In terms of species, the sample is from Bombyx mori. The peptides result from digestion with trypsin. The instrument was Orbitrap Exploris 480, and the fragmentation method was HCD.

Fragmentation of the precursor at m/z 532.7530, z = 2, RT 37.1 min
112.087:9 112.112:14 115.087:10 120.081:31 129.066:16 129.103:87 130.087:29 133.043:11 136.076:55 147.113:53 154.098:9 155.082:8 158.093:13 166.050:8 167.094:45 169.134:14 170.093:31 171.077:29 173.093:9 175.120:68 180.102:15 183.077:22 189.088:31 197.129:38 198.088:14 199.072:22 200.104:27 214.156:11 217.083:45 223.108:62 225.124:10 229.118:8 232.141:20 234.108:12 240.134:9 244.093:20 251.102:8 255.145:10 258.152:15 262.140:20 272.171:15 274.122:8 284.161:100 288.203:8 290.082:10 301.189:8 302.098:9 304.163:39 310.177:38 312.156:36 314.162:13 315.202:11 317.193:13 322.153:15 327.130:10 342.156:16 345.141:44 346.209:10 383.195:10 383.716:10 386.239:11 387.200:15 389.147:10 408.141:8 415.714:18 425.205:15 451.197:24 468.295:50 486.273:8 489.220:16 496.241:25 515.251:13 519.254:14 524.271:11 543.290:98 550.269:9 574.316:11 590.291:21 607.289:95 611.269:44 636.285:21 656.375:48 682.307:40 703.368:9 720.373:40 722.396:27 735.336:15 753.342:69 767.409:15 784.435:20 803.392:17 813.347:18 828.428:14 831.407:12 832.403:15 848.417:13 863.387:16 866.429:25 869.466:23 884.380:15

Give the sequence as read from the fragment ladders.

Precursor m/z = 532.7530, charge = 2+, neutral mass = 1063.491 Da.

We read the y series from the C-terminus, starting from water plus a proton (19.018):
y1 175.120: +156.102 = R
y2 322.153: +147.033 = M(+15.99)
y3 451.197: +129.044 = E
y4 550.269: +99.072 = V
y5 607.289: +57.020 = G
y6 720.373: +113.084 = L/I
How far from the last y ion to MH+? 344.13 = an open gap

b ladder as read from the N-terminus, with a proton (1.007) as the base:
b2 217.083: +216.076 = perhaps D + T, or E + S (order unknown)
b3 345.141: +128.058 = Q
b5 515.251: +170.110 = perhaps A + V, or G + L/I (order unknown)

From these steps alone: <gap 216.076>QLGVEM[Oxidation]R. L is written for L/I.

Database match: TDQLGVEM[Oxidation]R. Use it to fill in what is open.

216.076: TD, 216.075 by calculation
The whole peptide comes to 1063.497 Da, against 1063.491 measured.

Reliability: 90%
Annotated peaks:
  112.087 imm. R-17
  158.093 y1-17
  175.120 y1
  189.088 a2
  199.072 b2-18
  217.083 b2
  322.153 y2
  327.130 b3-18
  345.141 b3
  387.200 y3-64
  415.714 y7-18^2
  451.197 y3
  515.251 b5
  543.290 y5-64
  550.269 y4
  607.289 y5
  656.375 y6-64
  720.373 y6
  784.435 y7-64
  831.407 y7-17